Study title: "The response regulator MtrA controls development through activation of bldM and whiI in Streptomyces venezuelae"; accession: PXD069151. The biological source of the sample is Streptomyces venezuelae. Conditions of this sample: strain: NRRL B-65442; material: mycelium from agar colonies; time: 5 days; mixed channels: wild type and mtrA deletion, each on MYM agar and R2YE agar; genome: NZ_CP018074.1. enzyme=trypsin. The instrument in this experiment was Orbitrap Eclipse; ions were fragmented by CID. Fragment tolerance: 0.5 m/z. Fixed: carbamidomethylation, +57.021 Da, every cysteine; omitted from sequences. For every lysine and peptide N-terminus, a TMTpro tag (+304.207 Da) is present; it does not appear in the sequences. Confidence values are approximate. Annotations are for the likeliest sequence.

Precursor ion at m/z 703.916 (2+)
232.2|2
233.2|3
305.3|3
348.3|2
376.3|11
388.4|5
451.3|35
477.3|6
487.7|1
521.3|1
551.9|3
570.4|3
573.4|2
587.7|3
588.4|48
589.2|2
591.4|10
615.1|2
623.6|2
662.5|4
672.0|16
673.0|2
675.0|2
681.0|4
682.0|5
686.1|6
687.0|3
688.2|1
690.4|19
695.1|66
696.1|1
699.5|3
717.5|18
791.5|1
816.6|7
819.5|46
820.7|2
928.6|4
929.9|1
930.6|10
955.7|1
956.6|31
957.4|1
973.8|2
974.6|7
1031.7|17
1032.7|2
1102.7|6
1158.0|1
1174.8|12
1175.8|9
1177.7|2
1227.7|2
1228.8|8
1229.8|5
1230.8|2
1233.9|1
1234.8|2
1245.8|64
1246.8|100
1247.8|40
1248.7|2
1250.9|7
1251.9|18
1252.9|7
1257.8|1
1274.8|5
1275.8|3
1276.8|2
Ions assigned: 451.3 is y1, 588.4 is y2, 717.5 is y3, 816.6 is y4, 930.6 is y5, 1031.7 is y6, 376.3 is b1, 477.3 is b2, 591.4 is b3, 690.4 is b4, 819.5 is b5, 956.6 is b6, 570.4 is y2-H2O, 699.5 is y3-H2O, 573.4 is b3-H2O, 348.3 is a1, 662.5 is a4, 928.6 is a6, 695.1 is precursor-H2O++, 820.7 is b5 M+1, 957.4 is b6 M+1, 1032.7 is y6 M+1
Best hit: ATNVEHK
Reliability: near certain
PTMs: only the fixed ones
Calculated mass: 1405.8175 Da
Share of listed intensity explained: 48%
Bonds covered: 6 of 6
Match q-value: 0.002